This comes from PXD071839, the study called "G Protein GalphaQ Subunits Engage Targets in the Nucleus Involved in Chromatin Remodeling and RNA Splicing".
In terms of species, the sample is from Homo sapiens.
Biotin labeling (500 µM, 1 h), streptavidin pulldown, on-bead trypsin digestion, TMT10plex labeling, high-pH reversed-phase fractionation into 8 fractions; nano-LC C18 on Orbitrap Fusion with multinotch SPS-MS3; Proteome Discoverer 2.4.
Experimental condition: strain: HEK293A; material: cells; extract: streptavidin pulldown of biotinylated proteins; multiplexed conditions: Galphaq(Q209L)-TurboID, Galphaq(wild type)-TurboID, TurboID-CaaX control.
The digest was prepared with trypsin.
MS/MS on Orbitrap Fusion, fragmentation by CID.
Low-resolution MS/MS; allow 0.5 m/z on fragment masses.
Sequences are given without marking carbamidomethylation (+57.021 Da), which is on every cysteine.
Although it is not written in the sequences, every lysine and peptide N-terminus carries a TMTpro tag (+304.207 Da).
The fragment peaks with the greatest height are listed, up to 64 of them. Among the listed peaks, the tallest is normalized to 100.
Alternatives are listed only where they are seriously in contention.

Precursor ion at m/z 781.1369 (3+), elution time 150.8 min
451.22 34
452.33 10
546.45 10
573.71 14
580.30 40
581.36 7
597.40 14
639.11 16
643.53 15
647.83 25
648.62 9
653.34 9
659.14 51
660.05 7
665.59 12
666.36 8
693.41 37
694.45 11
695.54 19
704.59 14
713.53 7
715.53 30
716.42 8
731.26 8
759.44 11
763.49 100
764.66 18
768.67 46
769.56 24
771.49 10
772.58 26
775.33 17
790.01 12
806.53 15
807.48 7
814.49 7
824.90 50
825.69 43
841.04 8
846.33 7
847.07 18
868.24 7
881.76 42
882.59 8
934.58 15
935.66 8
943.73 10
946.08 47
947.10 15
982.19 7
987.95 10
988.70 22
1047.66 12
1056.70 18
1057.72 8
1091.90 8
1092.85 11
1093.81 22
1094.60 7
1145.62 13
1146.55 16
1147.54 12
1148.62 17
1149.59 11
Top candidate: GPLEELLHTLQLLEK 0.98
Precursor error: -1.1 ppm
Explained intensity: 47%
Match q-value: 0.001
Species: Homo sapiens
Order not fixed by the main ion series: G1-L7
Assigned peaks:
451.22 34 y1
452.33 10 y1 M+1
546.45 10 n/a
573.71 14 n/a
580.30 40 y2
581.36 7 y2 M+1
597.40 14 b8²⁺
639.11 16 n/a
643.53 15 y8²⁺
647.83 25 b9²⁺
648.62 9 n/a
653.34 9 n/a
659.14 51 n/a
660.05 7 n/a
665.59 12 n/a
666.36 8 n/a
693.41 37 y3
694.45 11 y3 M+1
695.54 19 b10-H2O²⁺
704.59 14 b10²⁺
713.53 7 n/a
715.53 30 n/a
716.42 8 n/a
731.26 8 n/a
759.44 11 b11-H2O²⁺
763.49 100 n/a
764.66 18 n/a
768.67 46 b11²⁺
769.56 24 n/a
771.49 10 n/a
772.58 26 n/a
775.33 17 precursor-H2O³⁺
790.01 12 n/a
806.53 15 y4
807.48 7 y4 M+1
814.49 7 n/a
824.90 50 b12²⁺
825.69 43 n/a
841.04 8 n/a
846.33 7 n/a
847.07 18 n/a
868.24 7 n/a
881.76 42 b13²⁺
882.59 8 n/a
934.58 15 y5
935.66 8 y5 M+1
943.73 10 n/a
946.08 47 b14²⁺
947.10 15 n/a
982.19 7 n/a
987.95 10 n/a
988.70 22 n/a
1047.66 12 y6
1056.70 18 b7
1057.72 8 b7 M+1
1091.90 8 n/a
1092.85 11 n/a
1093.81 22 n/a
1094.60 7 n/a
1145.62 13 n/a
1146.55 16 n/a
1147.54 12 n/a
1148.62 17 y7
1149.59 11 y7 M+1